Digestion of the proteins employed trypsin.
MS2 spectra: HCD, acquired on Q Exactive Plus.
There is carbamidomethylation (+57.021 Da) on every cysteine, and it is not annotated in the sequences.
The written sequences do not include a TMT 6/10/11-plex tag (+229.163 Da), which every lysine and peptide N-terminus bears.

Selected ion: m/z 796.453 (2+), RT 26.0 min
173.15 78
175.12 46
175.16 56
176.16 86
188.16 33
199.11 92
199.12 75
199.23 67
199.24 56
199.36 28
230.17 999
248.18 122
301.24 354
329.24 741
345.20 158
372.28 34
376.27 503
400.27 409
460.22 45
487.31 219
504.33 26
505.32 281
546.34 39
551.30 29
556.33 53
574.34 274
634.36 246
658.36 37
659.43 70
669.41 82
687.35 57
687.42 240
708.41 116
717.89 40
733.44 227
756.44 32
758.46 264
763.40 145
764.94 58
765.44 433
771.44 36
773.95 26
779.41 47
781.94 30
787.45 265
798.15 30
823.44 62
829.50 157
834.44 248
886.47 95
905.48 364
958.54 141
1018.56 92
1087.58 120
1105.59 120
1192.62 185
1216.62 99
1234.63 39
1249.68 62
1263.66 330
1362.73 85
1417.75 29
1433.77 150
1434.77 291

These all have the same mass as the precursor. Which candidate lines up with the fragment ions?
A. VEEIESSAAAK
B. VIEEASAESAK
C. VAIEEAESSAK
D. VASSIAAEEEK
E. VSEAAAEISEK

(D)

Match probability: 0.99
Fragment assignments:
whole tag	230.17
b1	329.24
y1	376.27
b2	400.27
y6	905.48
a1	301.24
y10	1263.66
y2	505.32
b4	574.34
p-H2O^2	787.45
b6	758.46
y5	834.44
y3	634.36
b5	687.42
b3	487.31
y9	1192.62
b7	829.50
y4	763.40
b8	958.54
y8	1105.59
b9	1087.58
b10	1216.62
y7	1018.56
b5-H2O	669.41
a5	659.43
b4-H2O	556.33
a4	546.34
a2	372.28